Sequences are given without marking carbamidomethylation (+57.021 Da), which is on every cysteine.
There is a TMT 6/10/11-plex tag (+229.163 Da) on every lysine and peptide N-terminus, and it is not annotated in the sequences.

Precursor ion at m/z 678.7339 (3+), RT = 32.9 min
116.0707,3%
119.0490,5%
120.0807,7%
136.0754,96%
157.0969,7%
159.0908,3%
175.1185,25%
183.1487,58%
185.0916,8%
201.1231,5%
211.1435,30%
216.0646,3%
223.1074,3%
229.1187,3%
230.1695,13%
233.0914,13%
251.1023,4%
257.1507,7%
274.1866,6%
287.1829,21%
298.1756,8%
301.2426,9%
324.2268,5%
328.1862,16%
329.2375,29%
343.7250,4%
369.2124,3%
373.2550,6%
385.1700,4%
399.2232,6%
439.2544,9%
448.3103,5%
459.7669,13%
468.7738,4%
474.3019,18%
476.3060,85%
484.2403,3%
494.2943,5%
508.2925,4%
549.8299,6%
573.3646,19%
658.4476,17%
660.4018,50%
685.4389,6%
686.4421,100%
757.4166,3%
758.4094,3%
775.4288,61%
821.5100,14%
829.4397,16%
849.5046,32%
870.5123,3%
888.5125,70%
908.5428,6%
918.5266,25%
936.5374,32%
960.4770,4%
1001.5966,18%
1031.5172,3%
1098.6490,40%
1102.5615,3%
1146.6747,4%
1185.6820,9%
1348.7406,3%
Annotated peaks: 175.1185 -> y1, 274.1866 -> y2, 373.2550 -> y3, 474.3019 -> y4, 660.4018 -> y6, 775.4288 -> y7, 888.5125 -> y8, 1001.5966 -> y9, 1098.6490 -> y10, 549.8299 -> y10++, 1185.6820 -> y11, 1348.7406 -> y12, 329.2375 -> b1, 476.3060 -> b2, 686.4421 -> b4, 849.5046 -> b5, 936.5374 -> b6, 1146.6747 -> b8, 757.4166 -> y7-H2O, 758.4094 -> y7-NH3, 918.5266 -> b6-H2O, 301.2426 -> a1, 448.3103 -> a2, 658.4476 -> a4, 821.5100 -> a5, 908.5428 -> a6, 157.0969 -> int(SP-CO), 183.1487 -> int(PL-CO), 185.0916 -> int(SP), 201.1231 -> int(VT), 211.1435 -> int(PL), 223.1074 -> int(YS-CO), 229.1187 -> int(LD), 233.0914 -> int(YS-H2O), 251.1023 -> int(YS), 298.1756 -> int(SPI), 324.2268 -> int(PIL), 439.2544 -> int(PILD), 120.0807 -> immonium F, 136.0754 -> immonium Y, 230.1695 -> cleaved tag
First choice: VFPLYSPILDSVTVVR
P(correct): 99%
Runners-up: n/a
Modifications: only the fixed ones | Chemical formula: C94[13C]4H157N20[15N]O25 | Monoisotopic mass: 2033.1764 Da | Cleavages seen: 13 of 15 | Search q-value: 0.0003 | Taxon: Qipengyuania flava | Observed mass: 2033.180 Da | Stretches of unproven order: P3-L4, S11-V12

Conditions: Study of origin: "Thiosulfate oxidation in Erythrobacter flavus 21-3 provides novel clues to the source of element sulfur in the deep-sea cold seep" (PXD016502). The biological source of the sample is Qipengyuania flava. The study asks how the cold-seep bacterium Erythrobacter flavus 21-3, which lacks the Sox complex, oxidises thiosulfate and makes zero-valent sulfur. TMT proteomics compared cells grown in 2216E medium with or without 40 mM thiosulfate, harvested at 18 h and 36 h, in three biological replicates. Candidate genes were then tested with knockout mutants. Sample details: strain: 21-3; genome: CP032228; material: cells; genotype: wild type; medium: 2216E marine broth in artificial seawater. Protease used: trypsin. Instrument used: Q Exactive Plus. Fragmentation used: HCD.